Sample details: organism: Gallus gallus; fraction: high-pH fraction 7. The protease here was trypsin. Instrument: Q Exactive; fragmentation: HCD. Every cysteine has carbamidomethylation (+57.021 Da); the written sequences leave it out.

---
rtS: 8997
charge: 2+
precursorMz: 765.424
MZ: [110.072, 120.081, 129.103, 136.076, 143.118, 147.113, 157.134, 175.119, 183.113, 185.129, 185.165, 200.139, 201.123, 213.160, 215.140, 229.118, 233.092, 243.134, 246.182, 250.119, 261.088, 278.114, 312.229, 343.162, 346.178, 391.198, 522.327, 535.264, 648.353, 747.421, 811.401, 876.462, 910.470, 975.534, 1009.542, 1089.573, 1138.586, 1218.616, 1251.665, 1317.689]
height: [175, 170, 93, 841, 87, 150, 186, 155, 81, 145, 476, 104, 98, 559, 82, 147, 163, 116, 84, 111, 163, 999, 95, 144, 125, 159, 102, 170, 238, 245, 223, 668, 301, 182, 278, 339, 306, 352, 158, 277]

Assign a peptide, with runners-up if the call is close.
{"LVVENVEVLTQMR": "99%"}

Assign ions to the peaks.
175.119 [y1], 535.264 [y4], 648.353 [y5], 747.421 [y6], 876.462 [y7], 975.534 [y8], 1089.573 [y9], 1218.616 [y10], 1317.689 [y11], 213.160 [b2], 312.229 [b3], 185.165 [a2], 343.162 [internal VEN]